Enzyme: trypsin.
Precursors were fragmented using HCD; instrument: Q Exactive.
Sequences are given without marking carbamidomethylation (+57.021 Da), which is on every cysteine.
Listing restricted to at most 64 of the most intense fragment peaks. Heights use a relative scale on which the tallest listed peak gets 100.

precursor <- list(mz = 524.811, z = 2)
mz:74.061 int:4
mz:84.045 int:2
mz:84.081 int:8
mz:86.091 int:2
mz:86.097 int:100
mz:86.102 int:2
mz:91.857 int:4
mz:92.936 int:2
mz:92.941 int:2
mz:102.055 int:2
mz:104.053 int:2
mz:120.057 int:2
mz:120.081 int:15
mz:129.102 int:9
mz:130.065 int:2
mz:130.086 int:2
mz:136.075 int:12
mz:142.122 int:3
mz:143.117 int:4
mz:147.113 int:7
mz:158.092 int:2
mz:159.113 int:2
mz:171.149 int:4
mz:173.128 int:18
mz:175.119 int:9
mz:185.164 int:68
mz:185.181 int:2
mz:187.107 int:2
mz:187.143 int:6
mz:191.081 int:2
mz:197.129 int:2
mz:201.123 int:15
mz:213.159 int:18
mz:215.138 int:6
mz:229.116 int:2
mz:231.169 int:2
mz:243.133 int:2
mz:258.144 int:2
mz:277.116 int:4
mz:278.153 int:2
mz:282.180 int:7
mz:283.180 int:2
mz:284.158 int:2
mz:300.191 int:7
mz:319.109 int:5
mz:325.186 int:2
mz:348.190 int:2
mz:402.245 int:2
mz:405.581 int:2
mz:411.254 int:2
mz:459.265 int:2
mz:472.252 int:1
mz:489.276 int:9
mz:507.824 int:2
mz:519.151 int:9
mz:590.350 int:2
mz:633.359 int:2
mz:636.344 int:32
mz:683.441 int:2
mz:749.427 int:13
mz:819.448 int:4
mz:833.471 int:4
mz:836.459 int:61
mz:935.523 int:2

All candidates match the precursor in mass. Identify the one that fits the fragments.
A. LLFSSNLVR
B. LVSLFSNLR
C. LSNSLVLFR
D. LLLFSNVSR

B; LVSLFSNLR. b and y ions matched in the spectrum: 2 for A, 9 for B, 3 for C and 2 for D.

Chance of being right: 99%
Marked peaks: 86.097 imm L/I, 120.081 imm F, 158.092 y1-NH3, 159.113 internal VS-CO, 173.128 internal SL-CO, 175.119 y1, 185.164 a2, 187.107 internal VS, 201.123 internal SL, 213.159 b2, 282.180 b3-H2O, 300.191 b3, 348.190 internal SLF, 402.245 y3, 459.265 y8-H2O++, 472.252 y4-NH3, 489.276 y4, 636.344 y5, 749.427 y6, 836.459 y7, 935.523 y8